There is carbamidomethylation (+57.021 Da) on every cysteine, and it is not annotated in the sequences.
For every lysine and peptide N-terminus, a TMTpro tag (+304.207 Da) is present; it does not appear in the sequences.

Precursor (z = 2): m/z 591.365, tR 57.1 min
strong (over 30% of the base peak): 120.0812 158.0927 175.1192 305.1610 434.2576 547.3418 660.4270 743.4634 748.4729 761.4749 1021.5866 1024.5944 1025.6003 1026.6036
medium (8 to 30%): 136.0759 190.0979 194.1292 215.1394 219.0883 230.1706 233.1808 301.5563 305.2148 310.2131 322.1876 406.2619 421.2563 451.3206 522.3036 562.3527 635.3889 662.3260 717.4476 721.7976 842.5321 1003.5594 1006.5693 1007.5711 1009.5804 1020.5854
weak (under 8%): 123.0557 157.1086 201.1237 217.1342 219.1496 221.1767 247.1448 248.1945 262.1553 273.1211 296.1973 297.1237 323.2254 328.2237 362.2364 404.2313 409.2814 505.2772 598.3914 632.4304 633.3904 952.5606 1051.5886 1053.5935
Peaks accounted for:
m/z 175.1192: y1
m/z 322.1876: y2
m/z 421.2563: y3
m/z 522.3036: y4
m/z 635.3889: y5
m/z 748.4729: y6
m/z 434.2576: b1
m/z 547.3418: b2
m/z 660.4270: b3
m/z 761.4749: b4
m/z 157.1086: y1-H2O
m/z 158.0927: y1-NH3
m/z 305.1610: y2-NH3
m/z 404.2313: y3-NH3
m/z 505.2772: y4-NH3
m/z 743.4634: b4-H2O
m/z 842.5321: b5-H2O
m/z 406.2619: a1
m/z 632.4304: a3
m/z 201.1237: TV internal
m/z 215.1394: IT internal
m/z 219.1496: VF-CO internal
m/z 247.1448: VF internal
m/z 310.2131: LIT-H2O internal
m/z 328.2237: LIT internal
m/z 120.0812: F immonium
m/z 305.2148: cleaved tag
Peptide: ELITVFR 99%
PTMs: only the fixed ones
Monoisotopic mass: 1180.7140 Da
Share of listed intensity explained: 53%
Cleavages seen: 6 of 6
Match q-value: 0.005
Order taken from the database: none

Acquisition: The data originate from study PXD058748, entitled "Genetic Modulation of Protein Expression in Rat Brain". The sample comes from Rattus norvegicus. The sample: material: whole brain. Proteins were cut into peptides with trypsin. Spectra from Orbitrap Fusion, fragmentation method HCD.